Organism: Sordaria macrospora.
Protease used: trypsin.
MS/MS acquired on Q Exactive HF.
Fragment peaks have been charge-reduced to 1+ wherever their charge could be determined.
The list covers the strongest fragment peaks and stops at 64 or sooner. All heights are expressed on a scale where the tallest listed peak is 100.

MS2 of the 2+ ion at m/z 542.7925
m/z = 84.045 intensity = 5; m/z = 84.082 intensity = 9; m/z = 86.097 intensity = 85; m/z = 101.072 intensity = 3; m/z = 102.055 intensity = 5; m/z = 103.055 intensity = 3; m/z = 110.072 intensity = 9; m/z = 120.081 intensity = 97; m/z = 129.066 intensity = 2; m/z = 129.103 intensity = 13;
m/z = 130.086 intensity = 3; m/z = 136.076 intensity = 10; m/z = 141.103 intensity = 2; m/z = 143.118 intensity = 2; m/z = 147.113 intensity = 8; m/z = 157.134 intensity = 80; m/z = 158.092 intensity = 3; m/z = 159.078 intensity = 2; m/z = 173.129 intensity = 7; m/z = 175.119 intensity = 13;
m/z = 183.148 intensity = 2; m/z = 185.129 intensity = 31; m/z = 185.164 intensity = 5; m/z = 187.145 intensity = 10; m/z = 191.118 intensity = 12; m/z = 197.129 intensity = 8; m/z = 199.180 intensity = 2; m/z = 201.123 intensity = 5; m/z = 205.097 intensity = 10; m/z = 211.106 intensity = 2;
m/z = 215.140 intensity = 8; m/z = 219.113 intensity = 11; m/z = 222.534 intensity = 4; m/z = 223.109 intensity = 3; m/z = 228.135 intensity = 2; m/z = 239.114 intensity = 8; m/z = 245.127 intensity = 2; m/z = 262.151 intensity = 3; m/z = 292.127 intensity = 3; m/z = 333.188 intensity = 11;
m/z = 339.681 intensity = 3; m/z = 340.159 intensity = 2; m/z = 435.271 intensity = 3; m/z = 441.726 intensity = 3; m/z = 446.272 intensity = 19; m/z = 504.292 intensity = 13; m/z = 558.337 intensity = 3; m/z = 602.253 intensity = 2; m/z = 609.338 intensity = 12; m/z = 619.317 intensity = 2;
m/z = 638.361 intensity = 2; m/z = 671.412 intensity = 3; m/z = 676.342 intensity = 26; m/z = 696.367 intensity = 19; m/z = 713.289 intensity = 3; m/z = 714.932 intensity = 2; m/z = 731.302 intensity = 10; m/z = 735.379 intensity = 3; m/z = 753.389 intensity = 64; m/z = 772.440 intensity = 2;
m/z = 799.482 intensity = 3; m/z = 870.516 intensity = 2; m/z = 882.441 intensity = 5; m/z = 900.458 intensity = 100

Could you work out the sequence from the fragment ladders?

The precursor appears at m/z 542.7925 with charge 2+; its neutral mass is 1083.570 Da.

With water plus a proton (19.018) as the starting point, the y ladder from the C-terminus reads:
y1 175.119: +156.101 = R
y2 262.151: +87.032 = S
y3 333.188: +71.037 = A
y4 446.272: +113.084 = L/I
y5 609.338: +163.066 = Y
y6 696.367: +87.029 = S
y7 753.389: +57.022 = G
y8 900.458: +147.069 = F
Gap from the last y ion to MH+: 184.12 = a gap consistent with A + L/I

Sequence with mass gaps: <184.12>FGSYLASR. Any L could be I.

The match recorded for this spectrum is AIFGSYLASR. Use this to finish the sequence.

184.12: AI, 184.121 by calculation
The peptide's calculated mass is 1083.571 Da.

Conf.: almost certain
Marked peaks:
immonium L/I 86.097
immonium F 120.081
immonium Y 136.076
a2 157.134
y1-NH3 158.092
int. AS 159.078
y1 175.119
b2 185.129
int. FG 205.097
y2-NH3 245.127
y2 262.151
int. FGS 292.127
y3 333.188
y6-H2O^2+ 339.681
y8-H2O^2+ 441.726
y4 446.272
y5 609.338
y6 696.367
y7-H2O 735.379
y7 753.389
y8-H2O 882.441
y8 900.458